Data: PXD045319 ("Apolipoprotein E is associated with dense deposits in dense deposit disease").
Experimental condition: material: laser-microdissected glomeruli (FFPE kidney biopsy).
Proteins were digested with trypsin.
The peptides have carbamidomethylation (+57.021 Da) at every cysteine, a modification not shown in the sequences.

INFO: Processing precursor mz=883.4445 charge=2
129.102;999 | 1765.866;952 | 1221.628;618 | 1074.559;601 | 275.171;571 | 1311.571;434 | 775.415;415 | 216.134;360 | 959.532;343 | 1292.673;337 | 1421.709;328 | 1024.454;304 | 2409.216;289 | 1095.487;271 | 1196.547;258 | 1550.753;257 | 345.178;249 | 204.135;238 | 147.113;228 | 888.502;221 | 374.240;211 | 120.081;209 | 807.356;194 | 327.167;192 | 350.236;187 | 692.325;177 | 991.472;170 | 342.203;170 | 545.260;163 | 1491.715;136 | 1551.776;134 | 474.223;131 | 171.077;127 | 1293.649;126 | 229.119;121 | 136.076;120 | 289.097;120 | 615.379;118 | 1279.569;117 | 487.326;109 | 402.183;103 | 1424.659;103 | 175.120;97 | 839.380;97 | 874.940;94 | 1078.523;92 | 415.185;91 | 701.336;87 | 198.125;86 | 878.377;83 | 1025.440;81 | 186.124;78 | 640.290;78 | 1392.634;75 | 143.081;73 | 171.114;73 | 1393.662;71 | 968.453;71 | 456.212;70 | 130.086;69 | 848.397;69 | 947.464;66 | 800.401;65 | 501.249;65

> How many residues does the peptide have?
The peptide is 16 residues long.

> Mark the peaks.
* 147.113 = y1
* 204.135 = y2
* 275.171 = y3
* 374.240 = y4
* 487.326 = y5
* 615.379 = y6
* 775.415 = y7
* 888.502 = y8
* 959.532 = y9
* 1074.559 = y10
* 1221.628 = y11
* 1292.673 = y12
* 1421.709 = y13
* 1550.753 = y14
* 216.134 = b2
* 345.178 = b3
* 474.223 = b4
* 545.260 = b5
* 692.325 = b6
* 807.356 = b7
* 878.377 = b8
* 991.472 = b9
* 1279.569 = b11
* 640.290 = b11²⁺
* 1392.634 = b12
* 1491.715 = b13
* 129.102 = y1-H2O
* 130.086 = y1-NH3
* 186.124 = y2-H2O
* 198.125 = b2-H2O
* 327.167 = b3-H2O
* 456.212 = b4-H2O
* 874.940 = prec-NH3²⁺
* 171.114 = internal VA
* 289.097 = internal CQ
* 402.183 = internal ICQ
* 501.249 = internal CQLV
* 120.081 = F immonium

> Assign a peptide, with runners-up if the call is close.
SKEEAFDAICQLVAGK
Probability correct: 0.99
Further peaks fit a co-eluting peptide: LDILDTAGQEEFGAMR (2+, m/z 883.42): y1 175.120, b2 229.119, b3 342.203, y9 1024.454, y10 1095.487, y12 1311.571